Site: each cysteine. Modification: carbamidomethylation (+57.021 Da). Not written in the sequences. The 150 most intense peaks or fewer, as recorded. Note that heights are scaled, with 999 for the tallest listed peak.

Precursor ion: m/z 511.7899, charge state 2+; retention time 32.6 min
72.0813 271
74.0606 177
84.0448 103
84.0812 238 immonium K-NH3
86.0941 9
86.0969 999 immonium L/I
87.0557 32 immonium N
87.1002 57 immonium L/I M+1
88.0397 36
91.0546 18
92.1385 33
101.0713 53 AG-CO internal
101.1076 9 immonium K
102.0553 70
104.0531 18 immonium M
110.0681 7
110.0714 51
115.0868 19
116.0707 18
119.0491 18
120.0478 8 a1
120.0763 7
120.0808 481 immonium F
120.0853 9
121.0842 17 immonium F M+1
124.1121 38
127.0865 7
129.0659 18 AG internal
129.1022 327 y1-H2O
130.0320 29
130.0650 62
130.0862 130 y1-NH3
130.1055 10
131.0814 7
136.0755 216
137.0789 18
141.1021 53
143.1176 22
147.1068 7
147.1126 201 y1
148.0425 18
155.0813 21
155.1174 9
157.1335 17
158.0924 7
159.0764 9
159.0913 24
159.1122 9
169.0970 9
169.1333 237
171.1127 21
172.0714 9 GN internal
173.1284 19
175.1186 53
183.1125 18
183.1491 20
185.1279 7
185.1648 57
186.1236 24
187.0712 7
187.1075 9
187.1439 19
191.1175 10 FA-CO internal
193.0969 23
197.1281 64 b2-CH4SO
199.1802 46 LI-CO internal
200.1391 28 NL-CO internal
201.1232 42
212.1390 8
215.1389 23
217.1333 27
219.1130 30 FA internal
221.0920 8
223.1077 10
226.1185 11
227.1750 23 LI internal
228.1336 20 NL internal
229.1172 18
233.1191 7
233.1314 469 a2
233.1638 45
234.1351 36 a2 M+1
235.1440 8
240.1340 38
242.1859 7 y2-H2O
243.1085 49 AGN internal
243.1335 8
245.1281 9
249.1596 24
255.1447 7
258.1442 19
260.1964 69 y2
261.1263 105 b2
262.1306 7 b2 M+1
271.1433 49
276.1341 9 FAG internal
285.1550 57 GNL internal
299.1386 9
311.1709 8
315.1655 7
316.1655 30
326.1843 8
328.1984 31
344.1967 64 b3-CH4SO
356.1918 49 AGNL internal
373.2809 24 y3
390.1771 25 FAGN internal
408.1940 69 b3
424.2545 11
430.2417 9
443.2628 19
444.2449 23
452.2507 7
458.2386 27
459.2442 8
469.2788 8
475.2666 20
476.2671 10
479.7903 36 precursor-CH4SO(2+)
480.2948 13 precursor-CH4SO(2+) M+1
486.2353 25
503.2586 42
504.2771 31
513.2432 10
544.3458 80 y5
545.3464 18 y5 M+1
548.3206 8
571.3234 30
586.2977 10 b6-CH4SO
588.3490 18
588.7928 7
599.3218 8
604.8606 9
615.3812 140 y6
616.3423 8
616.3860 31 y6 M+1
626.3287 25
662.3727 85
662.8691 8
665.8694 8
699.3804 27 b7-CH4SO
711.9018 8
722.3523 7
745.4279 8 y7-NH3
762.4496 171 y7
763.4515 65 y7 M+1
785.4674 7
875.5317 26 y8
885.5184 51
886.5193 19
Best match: M[Oxidation]LFAGNLIK
Match probability: 99%
Also possible: none
PTMs: oxidation on M1 | Elemental formula: C47H79N11O12S | Mass error: +2.2 ppm | Matched intensity: 60% | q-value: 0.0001 | From protein: DegT/DnrJ/EryC1/StrS aminotransferase family protein (colD, C7G9D8) | Protein positions: 381-389 | Taxon: Roseburia intestinalis | Neutral mass: 1021.565 Da | Order taken from the database: G5-N6

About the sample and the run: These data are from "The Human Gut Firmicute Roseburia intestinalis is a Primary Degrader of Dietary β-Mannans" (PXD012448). Sample from Roseburia intestinalis L1-82. Protease: trypsin. Fragmentation was carried out by HCD, with Q Exactive as the instrument.